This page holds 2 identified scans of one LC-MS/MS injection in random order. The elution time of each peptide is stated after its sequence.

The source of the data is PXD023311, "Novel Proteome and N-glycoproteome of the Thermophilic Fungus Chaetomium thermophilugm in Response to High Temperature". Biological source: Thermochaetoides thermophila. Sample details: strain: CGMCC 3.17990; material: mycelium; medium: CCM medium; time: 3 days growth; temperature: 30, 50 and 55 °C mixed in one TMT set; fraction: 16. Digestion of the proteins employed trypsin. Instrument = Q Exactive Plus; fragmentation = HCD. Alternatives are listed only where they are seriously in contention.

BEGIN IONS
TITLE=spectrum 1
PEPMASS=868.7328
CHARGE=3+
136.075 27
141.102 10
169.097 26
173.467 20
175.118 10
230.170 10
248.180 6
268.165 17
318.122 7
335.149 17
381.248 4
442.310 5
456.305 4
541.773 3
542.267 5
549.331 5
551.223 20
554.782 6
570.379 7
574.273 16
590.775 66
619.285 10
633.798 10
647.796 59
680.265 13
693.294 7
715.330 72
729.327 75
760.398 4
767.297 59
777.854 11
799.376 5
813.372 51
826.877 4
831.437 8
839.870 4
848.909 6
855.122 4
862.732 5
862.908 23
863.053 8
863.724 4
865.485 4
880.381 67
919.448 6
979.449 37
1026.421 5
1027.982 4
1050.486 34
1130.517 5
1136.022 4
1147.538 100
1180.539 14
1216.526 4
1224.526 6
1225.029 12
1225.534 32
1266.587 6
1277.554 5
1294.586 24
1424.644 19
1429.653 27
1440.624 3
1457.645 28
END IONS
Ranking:
1) [TMT6plex]-YRPMAC[Carbamidomethyl]GDGGYPAVLSESEC[Carbamidomethyl]R (0.99)
Labelled peaks: 175.118 [y1], 335.149 [y2], 551.223 [y4], 680.265 [y5], 767.297 [y6], 880.381 [y7], 979.449 [y8], 1050.486 [y9], 1147.538 [y10], 574.273 [y10(2+)], 1424.644 [y13], 549.331 [b2], 1180.539 [b8], 590.775 [b8(2+)], 619.285 [b9(2+)], 1294.586 [b10], 647.796 [b10(2+)], 1457.645 [b11], 729.327 [b11(2+)], 777.854 [b12(2+)], 813.372 [b13(2+)], 862.908 [b14(2+)], 919.448 [b15(2+)], 318.122 [y2-NH3], 1130.517 [y10-NH3], 760.398 [b4-NH3], 831.437 [b5-NH3], 1277.554 [b10-NH3], 1440.624 [b11-NH3], 1266.587 [a10], 1429.653 [a11], 862.732 [precursor-H2O(3+)], 863.053 [precursor-NH3(3+)], 141.102 [internal PA-CO], 169.097 [internal PA], 268.165 [internal PAV], 381.248 [internal PAVL], 136.075 [Y immonium], 230.170 [tag ion]
tR = 19.8 min

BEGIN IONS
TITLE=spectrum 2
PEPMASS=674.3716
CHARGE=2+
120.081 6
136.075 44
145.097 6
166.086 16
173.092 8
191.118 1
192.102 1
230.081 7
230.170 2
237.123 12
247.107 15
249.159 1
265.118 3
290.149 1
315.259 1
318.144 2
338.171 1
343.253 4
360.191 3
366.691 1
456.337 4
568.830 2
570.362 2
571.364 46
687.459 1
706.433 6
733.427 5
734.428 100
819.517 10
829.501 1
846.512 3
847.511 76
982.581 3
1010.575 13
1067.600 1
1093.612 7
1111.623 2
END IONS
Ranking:
1) [TMT6plex]-LLDYIYTAF (0.99)
Labelled peaks: 166.086 [y1], 237.123 [y2], 338.171 [y3], 343.253 [b1], 456.337 [b2], 571.364 [b3], 734.428 [b4], 847.511 [b5], 1010.575 [b6], 1111.623 [b7], 829.501 [b5-H2O], 1093.612 [b7-H2O], 315.259 [a1], 706.433 [a4], 819.517 [a5], 982.581 [a6], 145.097 [internal TA-CO], 173.092 [internal TA], 247.107 [internal YT-H2O], 265.118 [internal YT], 120.081 [F immonium], 136.075 [Y immonium], 230.170 [tag ion]
tR = 38.5 min